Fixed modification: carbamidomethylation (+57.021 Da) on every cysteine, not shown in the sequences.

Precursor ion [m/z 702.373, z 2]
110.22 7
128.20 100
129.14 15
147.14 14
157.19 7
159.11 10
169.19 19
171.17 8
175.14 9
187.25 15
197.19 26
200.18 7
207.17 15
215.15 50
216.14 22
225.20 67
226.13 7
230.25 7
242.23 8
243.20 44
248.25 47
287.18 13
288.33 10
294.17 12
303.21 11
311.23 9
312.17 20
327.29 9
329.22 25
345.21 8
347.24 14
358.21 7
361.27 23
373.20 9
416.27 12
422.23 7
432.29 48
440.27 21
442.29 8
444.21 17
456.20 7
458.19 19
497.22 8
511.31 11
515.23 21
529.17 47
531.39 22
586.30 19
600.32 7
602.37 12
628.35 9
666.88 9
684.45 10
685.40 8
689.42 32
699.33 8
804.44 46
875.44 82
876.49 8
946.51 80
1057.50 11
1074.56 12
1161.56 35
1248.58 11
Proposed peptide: KSAGIEEKEALTQ [99%]
Mods: none
Molecular formula: C59H102N16O23
Intensity explained: 21%
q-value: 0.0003
Annotated peaks:
147.14  y1
248.25  y2
361.27  y3
432.29  y4
689.42  y6
345.21  y6++
216.14  b2
287.18  b3
586.30  b6
358.21  b7++
422.23  b8++
230.25  y2-H2O
327.29  b4-NH3
440.27  b5-NH3

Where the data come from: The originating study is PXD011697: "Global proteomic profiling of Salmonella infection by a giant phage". Taxonomy: Salmonella phage SPN3US. The protein sample was treated with trypsin for digestion. Acquisition instrument: Orbitrap Fusion Lumos. Fragments were measured at unit resolution, so match them within 0.5 m/z.